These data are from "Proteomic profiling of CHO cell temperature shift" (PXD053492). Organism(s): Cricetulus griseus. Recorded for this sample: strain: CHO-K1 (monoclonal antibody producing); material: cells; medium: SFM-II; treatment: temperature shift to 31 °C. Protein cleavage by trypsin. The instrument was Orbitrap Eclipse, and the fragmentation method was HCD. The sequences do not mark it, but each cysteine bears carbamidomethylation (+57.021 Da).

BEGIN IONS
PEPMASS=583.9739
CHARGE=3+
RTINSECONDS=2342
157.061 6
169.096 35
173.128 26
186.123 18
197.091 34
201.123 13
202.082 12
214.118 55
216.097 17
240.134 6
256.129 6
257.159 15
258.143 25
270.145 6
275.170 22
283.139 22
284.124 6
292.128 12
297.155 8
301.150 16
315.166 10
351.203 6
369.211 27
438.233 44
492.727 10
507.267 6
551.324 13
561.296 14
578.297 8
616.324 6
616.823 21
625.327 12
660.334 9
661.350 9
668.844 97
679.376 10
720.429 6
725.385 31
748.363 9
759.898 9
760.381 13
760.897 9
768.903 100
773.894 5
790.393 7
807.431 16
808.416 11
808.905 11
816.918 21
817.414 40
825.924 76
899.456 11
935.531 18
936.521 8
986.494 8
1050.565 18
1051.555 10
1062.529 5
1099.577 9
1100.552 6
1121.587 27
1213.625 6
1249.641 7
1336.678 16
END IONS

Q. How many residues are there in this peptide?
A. 15 residues in total.

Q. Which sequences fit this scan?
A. VNSLSQADKQQIYQK
Probability correct: 99%

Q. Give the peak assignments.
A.
173.128 → internal SL-CO
186.123 → a2
197.091 → b2-NH3
201.123 → internal SL
202.082 → internal NS
214.118 → b2
216.097 → internal SQ
257.159 → y2-H2O
258.143 → y2-NH3
275.170 → y2
283.139 → b3-H2O
284.124 → b3-NH3
292.128 → internal YQ
297.155 → internal NSL-H2O
301.150 → b3
315.166 → internal NSL
438.233 → y3
551.324 → y4
561.296 → y9(2+)
578.297 → precursor-NH3(3+)
616.324 → y10-H2O(2+)
616.823 → y10-NH3(2+)
625.327 → y10(2+)
660.334 → y11-NH3(2+)
668.844 → y11(2+)
679.376 → y5
725.385 → y12(2+)
759.898 → y13-H2O(2+)
760.381 → y13-NH3(2+)
768.903 → y13(2+)
807.431 → y6
816.918 → y14-H2O(2+)
817.414 → y14-NH3(2+)
825.924 → y14(2+)
935.531 → y7
1050.565 → y8
1121.587 → y9
1249.641 → y10
1336.678 → y11

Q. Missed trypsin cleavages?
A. n = 1; after K9.

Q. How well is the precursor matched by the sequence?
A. Error in ppm: -3.3 (calculated m/z 583.9758).

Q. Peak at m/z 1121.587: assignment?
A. m/z 1121.587 is identified as y9, representing the last 9 residues (ADKQQIYQK), charge 1+.

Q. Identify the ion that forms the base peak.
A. That's y13(2+) at m/z 768.903, in other words the last 13 residues (SLSQADKQQIYQK), charge 2+.